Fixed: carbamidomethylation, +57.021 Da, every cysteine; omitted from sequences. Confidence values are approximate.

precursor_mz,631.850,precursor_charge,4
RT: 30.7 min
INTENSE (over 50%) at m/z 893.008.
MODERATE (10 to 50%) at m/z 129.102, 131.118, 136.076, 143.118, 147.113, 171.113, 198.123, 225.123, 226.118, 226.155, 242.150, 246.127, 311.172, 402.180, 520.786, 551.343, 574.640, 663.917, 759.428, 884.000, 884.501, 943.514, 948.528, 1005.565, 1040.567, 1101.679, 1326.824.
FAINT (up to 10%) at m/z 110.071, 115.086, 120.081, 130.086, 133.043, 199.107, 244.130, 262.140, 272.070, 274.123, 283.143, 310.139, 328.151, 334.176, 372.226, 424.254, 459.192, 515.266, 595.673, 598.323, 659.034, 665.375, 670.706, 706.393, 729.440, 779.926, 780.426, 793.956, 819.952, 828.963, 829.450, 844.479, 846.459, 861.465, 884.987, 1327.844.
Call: LQCIPQPTEMPKPIYRKPTVK, very strong
PTMs: only the fixed ones | Formula: C114H190N30O30S2 | Calculated mass: 2523.3706 Da | Cleavages seen: 10 of 20 | Measured neutral mass: 2523.371 Da
Fragment matches: 129.102: y1-18; 130.086: y1-17; 133.043: imm. C(cam); 136.076: imm. Y; 147.113: y1; 171.113: int(PT-28); 198.123: int(PQ-28); 199.107: int(PT); 225.123: b2-17; 226.118: int(PQ); 226.155: int(PK); 242.150: b2; 246.127: int(CI-28); 274.123: int(CI); 310.139: int(PTE-18); 328.151: int(PTE); 402.180: b3; 459.192: int(PTEM); 515.266: b4; 551.343: y9(2+); 595.673: y15(3+); 663.917: y11(2+); 670.706: y17(3+); 729.440: y12(2+); 793.956: y13(2+); 844.479: y14(2+); 884.000: y15-18(2+); 884.501: y15-17(2+); 893.008: y15(2+); 948.528: y16-17(2+); 1005.565: y17(2+); 1101.679: y9; 1326.824: y11

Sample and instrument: Recorded for this sample: run type: standard. Tandem mass spectra were obtained by HCD. Sample: chemically synthesised peptides.